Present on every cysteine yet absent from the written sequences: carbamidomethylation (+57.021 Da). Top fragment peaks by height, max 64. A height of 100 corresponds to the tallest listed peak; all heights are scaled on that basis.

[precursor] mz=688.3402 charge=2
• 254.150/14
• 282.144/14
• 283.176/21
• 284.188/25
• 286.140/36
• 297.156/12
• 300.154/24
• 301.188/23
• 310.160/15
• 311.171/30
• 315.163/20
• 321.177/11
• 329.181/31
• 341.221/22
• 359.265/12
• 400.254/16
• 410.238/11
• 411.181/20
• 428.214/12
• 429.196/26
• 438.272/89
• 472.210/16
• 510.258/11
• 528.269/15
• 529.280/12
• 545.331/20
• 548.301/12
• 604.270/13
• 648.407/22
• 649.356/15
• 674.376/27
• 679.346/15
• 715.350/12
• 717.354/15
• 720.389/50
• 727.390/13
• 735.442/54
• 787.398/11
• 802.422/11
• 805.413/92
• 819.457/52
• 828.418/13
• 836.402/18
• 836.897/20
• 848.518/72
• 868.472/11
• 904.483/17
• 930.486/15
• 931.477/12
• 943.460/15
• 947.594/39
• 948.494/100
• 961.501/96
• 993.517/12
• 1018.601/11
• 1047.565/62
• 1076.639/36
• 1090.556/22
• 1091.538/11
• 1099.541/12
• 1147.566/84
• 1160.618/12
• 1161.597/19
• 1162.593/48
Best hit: DLGEGVMEGELVK (high, 99%)
Molecular formula: C58H98N14O22S
Calculated mass: 1374.6701 Da
Precursor error: -3.1 ppm
Share of listed intensity explained: 31%
Bond coverage: 8 of 12
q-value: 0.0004
Precursor neutral mass: 1374.666 Da
Termini: one end was not made by the enzyme
Order taken from the database: D1-L2, G9-E10, L11-K13
Labelled peaks:
| m/z | ion |
|---|---|
| 359.265 | y3 |
| 545.331 | y5 |
| 674.376 | y6 |
| 805.413 | y7 |
| 904.483 | y8 |
| 961.501 | y9 |
| 1090.556 | y10 |
| 1147.566 | y11 |
| 286.140 | b3 |
| 472.210 | b5 |
| 329.181 | y6-NH3 2+ |
| 787.398 | y7-H2O |
| 679.346 | parent-H2O 2+ |
| 282.144 | int. LGE-H2O |
| 300.154 | int. LGE |
| 429.196 | int. EGEL |

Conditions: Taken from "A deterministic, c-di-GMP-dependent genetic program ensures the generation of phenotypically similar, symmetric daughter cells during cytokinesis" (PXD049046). Species sampled: Myxococcus xanthus. Conditions of this sample: material: cells; treatment: biotin 100 µM and cephalexin 35 µg/ml; time: 4 h; medium: 1% CTT liquid medium; extract: streptavidin enrichment of biotinylated proteins, on-bead tryptic digest. Proteins were cut into peptides with trypsin. Instrument: Orbitrap Exploris 480 (fragmentation by HCD).